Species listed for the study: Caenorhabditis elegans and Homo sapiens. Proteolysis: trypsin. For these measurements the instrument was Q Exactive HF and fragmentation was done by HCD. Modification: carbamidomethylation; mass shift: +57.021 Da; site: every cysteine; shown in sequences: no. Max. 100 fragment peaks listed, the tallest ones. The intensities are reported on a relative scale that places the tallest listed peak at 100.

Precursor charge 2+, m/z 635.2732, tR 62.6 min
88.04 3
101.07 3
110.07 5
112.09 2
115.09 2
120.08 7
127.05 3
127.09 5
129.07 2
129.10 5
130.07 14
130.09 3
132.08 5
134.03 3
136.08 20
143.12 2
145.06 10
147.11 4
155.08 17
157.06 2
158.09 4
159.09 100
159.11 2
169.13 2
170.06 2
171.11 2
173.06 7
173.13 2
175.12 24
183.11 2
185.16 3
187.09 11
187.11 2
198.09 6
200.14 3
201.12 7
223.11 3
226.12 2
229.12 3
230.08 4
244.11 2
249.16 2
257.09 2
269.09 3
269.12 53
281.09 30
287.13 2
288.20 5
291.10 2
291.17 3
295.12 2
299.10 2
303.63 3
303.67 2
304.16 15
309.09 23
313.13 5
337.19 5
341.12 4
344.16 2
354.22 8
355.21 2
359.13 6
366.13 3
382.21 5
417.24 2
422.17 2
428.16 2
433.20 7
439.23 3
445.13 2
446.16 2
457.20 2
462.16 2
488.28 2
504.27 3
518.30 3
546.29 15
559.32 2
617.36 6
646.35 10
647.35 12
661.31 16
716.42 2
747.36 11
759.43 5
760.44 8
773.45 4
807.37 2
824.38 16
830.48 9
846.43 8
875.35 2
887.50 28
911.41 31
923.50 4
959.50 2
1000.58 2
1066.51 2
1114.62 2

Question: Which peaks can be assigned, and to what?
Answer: 88.04 a1, 112.09 imm R-NH3, 136.08 imm Y, 145.06 a2, 158.09 y1-NH3, 159.09 imm W, 173.06 b2, 175.12 y1, 287.13 y2-NH3, 304.16 y2, 341.12 b3-H2O, 359.13 b3, 366.13 internal-SYD, 428.16 b4-H2O, 433.20 y3, 446.16 b4, 546.29 y4, 661.31 y5, 824.38 y6, 911.41 y7

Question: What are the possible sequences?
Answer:
* N(deam)GWSYDIEER	98%

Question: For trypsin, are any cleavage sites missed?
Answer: No missed sites.

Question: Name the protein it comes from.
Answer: NADH dehydrogenase [ubiquinone] iron-sulfur protein 4, mitochondrial (NDUFS4, O43181, Homo sapiens), residues 141 to 150.